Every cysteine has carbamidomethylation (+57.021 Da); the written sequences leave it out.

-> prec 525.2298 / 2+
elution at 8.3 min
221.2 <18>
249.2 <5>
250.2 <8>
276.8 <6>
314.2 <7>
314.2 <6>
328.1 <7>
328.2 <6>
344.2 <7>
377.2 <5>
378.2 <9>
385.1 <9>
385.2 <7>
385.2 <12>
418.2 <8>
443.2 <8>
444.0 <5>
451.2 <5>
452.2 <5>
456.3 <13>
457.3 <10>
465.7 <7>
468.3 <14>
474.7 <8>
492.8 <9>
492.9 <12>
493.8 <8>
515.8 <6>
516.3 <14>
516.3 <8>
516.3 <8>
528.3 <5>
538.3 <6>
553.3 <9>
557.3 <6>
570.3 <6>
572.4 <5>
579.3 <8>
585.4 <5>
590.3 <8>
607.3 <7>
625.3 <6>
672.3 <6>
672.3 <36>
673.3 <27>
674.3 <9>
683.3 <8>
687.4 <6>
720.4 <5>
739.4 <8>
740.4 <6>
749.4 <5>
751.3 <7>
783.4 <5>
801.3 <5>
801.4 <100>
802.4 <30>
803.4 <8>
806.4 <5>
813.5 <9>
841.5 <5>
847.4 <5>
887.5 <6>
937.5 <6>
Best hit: TFESEAAHGT
Probability correct: 90%
Other contenders: none in contention
Mods: none
Calculated monoisotopic mass: 1048.4462 Da
Explained intensity: 41%
Backbone bonds with an ion: 7 of 9
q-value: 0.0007
Observed mass: 1048.445 Da
Fragment annotation: a2 = 221.2 | b2 = 249.2 | y3 = 314.2 | b3 = 378.2 | y4 = 385.2 | y5 = 456.3 | y9++ = 474.7 | prec-H2O++ = 516.3 | y6 = 585.4 | y7 = 672.3 | y8-H2O = 783.4 | y8 = 801.4 | y8 isotope = 802.4

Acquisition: Biological source: Saccharomyces cerevisiae. Recorded for this sample: strain: BY4741; material: isolated vacuoles; genotype: wild type; time: stationary phase. The peptides come from proteins digested with trypsin. Fragment masses are of low resolution, good to about 0.5 m/z.